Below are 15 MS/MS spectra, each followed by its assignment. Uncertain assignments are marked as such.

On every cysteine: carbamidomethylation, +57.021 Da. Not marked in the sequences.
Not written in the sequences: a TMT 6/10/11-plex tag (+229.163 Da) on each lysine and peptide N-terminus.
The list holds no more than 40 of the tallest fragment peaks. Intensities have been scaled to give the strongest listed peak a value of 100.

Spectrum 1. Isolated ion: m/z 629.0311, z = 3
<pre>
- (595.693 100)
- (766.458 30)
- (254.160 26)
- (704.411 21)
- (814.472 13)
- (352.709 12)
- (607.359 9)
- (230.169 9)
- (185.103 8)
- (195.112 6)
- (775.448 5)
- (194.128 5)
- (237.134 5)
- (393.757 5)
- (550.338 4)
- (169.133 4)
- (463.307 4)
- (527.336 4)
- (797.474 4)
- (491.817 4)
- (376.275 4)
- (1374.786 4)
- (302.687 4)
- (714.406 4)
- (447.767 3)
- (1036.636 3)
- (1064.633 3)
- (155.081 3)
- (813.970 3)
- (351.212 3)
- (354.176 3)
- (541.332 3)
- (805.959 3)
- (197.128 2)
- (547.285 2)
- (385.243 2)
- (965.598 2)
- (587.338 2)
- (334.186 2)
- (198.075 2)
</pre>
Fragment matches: none made
Best match: no confident match
Measured neutral mass: 1884.071 Da

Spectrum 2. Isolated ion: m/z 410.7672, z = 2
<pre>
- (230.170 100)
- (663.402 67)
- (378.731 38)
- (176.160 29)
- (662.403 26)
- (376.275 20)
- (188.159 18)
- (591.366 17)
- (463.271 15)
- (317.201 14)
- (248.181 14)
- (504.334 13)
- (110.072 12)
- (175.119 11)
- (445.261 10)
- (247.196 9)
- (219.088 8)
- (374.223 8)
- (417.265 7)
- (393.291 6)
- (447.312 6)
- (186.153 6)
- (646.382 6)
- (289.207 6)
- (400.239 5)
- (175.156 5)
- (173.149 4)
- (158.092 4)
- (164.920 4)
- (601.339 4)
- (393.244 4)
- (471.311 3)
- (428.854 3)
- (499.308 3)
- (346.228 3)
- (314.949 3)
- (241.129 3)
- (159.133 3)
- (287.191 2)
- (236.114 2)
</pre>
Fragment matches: none made
Best match: unknown
Measured neutral mass: 819.520 Da

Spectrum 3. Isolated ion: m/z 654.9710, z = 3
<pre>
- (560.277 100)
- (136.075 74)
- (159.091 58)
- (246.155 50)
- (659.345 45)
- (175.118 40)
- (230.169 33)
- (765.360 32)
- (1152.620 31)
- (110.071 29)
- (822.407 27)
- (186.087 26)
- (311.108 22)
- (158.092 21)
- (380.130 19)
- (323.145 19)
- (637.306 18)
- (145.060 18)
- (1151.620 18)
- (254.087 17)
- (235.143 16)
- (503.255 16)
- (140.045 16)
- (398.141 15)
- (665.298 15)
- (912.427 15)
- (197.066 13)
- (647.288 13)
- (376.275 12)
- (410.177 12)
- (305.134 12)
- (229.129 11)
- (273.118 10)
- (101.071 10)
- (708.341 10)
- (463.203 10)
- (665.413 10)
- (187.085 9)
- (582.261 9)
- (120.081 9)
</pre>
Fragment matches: none made
Best match: no reliable match
Measured neutral mass: 1961.891 Da

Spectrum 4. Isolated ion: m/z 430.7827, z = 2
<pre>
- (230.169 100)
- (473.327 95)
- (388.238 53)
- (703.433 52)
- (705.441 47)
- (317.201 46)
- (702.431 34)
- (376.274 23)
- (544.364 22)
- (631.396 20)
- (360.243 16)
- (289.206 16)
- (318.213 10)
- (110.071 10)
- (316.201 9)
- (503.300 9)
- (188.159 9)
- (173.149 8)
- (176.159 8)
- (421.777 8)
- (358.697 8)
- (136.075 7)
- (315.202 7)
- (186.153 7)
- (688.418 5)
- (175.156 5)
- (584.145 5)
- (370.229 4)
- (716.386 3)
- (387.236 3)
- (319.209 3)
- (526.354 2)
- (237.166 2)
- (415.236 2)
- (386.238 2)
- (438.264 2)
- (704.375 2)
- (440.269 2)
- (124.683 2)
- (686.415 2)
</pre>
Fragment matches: none made
Best match: no reliable match
Measured neutral mass: 859.551 Da

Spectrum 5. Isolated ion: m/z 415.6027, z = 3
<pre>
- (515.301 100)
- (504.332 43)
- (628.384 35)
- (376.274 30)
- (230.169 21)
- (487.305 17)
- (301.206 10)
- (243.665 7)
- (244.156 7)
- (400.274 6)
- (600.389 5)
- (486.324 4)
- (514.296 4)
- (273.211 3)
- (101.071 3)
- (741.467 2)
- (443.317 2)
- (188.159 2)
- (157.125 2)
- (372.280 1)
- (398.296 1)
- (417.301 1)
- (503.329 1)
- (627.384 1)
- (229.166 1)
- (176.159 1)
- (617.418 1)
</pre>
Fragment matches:
  101.071 imm(Q)
  230.169 whole tag
  244.156 y2-17^2
  273.211 a1
  301.206 b1
  372.280 a2
  376.274 y1
  400.274 b2
  486.324 y2-18
  487.305 a3
  504.332 y2
  515.301 b3
  600.389 y3-17
  617.418 y3
  628.384 b4
  741.467 b5
Best match: AVDLIQK [probable, 90%]
Measured neutral mass: 1243.786 Da

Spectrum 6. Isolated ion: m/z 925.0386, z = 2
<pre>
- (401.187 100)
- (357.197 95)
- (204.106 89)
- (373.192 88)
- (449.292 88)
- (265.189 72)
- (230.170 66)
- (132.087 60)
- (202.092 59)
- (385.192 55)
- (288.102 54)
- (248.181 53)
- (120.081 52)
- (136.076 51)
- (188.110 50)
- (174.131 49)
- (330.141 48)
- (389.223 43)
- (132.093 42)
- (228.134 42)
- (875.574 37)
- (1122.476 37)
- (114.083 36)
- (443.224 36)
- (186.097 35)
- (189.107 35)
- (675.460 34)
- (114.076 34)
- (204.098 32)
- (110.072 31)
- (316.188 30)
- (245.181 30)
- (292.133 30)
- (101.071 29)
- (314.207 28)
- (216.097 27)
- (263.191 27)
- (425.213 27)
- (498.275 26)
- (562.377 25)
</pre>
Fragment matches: none made
Best match: no peptide assigned
Measured neutral mass: 1848.063 Da

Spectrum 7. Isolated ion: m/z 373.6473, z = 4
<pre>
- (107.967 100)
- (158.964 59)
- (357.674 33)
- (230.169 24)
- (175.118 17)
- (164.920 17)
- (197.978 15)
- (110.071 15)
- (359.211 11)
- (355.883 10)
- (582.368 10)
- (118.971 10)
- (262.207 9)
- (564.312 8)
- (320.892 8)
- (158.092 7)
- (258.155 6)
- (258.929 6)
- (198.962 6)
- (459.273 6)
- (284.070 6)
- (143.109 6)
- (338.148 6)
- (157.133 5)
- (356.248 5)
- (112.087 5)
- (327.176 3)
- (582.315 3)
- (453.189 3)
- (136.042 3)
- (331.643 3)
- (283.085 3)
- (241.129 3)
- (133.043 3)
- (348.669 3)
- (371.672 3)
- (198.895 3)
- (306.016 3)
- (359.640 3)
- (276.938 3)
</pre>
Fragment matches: none made
Best match: not identified
Measured neutral mass: 1490.560 Da

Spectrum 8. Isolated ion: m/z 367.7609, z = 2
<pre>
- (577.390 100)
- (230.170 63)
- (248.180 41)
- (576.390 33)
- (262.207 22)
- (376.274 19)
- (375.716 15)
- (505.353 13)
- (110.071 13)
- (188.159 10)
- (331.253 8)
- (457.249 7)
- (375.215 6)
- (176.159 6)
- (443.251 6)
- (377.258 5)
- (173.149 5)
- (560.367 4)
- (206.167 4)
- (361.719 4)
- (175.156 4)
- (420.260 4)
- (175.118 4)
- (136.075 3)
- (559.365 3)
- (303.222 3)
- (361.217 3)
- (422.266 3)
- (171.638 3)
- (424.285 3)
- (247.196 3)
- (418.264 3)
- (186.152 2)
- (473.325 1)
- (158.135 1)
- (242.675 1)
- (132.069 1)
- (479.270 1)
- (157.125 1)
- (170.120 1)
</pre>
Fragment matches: none made
Best match: not identified
Measured neutral mass: 733.507 Da

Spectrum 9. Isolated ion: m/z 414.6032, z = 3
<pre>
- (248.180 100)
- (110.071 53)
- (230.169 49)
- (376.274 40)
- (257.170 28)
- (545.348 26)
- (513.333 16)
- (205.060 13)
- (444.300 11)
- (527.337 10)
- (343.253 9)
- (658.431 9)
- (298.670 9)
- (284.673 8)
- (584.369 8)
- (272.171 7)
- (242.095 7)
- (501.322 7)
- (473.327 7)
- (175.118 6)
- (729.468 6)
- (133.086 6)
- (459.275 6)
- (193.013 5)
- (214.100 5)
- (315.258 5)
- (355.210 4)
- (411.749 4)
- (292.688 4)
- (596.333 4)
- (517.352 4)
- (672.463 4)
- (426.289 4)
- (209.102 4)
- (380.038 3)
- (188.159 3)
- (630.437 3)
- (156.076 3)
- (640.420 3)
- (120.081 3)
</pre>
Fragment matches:
  110.071 imm(H)
  209.102 int AH
  230.169 whole tag
  257.170 y2^2
  292.688 y3^2
  315.258 a1
  343.253 b1
  376.274 y1
  426.289 b2-18
  444.300 b2
  513.333 y2
  517.352 a3
  527.337 b3-18
  545.348 b3
  584.369 y3
  630.437 a4
  640.420 b4-18
  658.431 b4
  729.468 b5
Best match: LTTIAHK [probable, 95%]
Measured neutral mass: 1240.788 Da

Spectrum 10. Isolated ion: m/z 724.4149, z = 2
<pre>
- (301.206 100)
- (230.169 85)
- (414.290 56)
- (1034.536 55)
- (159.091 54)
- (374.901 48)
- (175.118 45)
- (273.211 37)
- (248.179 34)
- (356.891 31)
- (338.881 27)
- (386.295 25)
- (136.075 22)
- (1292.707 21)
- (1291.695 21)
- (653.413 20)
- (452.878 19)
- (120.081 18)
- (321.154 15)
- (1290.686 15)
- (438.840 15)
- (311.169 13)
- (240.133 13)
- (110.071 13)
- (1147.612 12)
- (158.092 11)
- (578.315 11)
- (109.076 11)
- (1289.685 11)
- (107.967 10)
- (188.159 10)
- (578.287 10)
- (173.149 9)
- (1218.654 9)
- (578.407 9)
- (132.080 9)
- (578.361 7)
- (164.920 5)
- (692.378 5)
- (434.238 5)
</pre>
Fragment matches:
  136.075 imm(Y)
  158.092 y1-17
  159.091 imm(W)
  175.118 y1
  230.169 whole tag
  240.133 int PAA
  273.211 a1
  301.206 b1
  311.169 int PAAA
  321.154 y2-17
  386.295 a2
  414.290 b2
  434.238 y3-17
  653.413 b5
  1034.536 y9
  1147.612 y10
Best match: ALPAAAWSLYR [favoured, 70%]
Measured neutral mass: 1446.815 Da

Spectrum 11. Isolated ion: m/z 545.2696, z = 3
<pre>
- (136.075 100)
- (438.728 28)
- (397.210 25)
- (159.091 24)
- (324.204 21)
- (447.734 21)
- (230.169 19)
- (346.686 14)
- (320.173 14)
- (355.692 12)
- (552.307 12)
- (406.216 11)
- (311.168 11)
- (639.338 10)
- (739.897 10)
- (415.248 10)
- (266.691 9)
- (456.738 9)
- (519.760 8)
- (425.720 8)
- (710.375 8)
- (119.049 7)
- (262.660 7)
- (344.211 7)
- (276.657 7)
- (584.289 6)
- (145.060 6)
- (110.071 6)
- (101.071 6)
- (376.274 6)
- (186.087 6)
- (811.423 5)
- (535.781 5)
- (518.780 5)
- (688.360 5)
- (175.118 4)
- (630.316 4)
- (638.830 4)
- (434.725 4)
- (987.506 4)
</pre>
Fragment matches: none made
Best match: no peptide assigned
Measured neutral mass: 1632.787 Da

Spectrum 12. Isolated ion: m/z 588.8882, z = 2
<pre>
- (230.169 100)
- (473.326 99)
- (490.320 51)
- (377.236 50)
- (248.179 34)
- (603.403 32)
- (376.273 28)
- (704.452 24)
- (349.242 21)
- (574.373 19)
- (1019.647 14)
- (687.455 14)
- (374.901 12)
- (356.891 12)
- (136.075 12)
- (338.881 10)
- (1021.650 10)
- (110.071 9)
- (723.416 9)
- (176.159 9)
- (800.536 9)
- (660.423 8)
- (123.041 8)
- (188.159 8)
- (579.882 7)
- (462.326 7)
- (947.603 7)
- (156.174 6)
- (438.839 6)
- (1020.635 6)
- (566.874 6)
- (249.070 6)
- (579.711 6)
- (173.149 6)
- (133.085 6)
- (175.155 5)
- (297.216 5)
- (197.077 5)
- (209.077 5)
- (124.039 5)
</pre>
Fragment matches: none made
Best match: not identified
Measured neutral mass: 1175.762 Da

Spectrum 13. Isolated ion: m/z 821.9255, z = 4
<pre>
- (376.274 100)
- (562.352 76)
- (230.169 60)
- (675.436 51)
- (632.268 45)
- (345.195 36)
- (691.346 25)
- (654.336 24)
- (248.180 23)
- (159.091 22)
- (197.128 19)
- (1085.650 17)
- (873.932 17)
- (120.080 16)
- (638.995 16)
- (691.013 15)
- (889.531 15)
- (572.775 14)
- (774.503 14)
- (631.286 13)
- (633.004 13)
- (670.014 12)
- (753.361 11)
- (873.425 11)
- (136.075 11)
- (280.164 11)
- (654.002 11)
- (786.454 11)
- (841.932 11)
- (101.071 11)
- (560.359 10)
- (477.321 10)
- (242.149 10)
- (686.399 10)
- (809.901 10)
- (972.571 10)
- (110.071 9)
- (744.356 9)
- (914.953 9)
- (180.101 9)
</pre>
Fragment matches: none made
Best match: unassigned
Measured neutral mass: 3283.673 Da

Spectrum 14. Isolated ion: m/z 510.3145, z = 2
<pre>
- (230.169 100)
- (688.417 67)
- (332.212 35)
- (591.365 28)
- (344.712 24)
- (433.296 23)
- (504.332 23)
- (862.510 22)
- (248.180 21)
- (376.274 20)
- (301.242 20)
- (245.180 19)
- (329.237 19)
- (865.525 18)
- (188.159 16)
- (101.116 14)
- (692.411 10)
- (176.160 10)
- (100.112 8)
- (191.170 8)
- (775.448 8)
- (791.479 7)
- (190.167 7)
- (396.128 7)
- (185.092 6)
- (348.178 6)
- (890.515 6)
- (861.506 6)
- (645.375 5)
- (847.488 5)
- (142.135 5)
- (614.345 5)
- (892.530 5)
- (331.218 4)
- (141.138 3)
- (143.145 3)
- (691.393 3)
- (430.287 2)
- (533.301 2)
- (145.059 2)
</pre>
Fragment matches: none made
Best match: unassigned
Measured neutral mass: 1018.614 Da

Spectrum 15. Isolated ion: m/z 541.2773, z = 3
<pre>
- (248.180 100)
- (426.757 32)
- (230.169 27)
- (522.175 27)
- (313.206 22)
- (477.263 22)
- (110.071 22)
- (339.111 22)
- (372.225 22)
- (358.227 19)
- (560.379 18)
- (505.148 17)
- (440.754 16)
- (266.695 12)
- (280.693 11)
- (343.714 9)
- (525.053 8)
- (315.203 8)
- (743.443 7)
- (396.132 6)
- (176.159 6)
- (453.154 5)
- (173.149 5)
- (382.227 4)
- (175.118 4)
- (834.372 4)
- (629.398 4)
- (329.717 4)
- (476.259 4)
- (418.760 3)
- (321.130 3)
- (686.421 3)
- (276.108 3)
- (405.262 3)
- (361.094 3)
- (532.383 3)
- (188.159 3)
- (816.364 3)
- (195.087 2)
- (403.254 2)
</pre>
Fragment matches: none made
Best match: no peptide assigned
Measured neutral mass: 1620.810 Da

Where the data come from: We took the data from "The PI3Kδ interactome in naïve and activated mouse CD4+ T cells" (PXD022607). The sample originates from Mus musculus. Affinity purification of biotin-tagged PI3K p110δ from primary mouse CD4+ T cells, compared with control purifications from BirA-only mice, identifies the p110δ interactome. Purifications from unstimulated and TCR-stimulated cells were compared, and the interactome of naïve CD4+ T cells was compared with that of IL-2-expanded T cell blasts. Three independent experiments were TMT10plex-labelled and pooled. The sample: material: CD4+ T cell blasts; extract: streptavidin affinity purification; mixed: p110δ-AviTag vs control pull-down, unstimulated vs TCR-stimulated. For digestion, trypsin was used. Precursors were fragmented using HCD; instrument: Q Exactive Plus.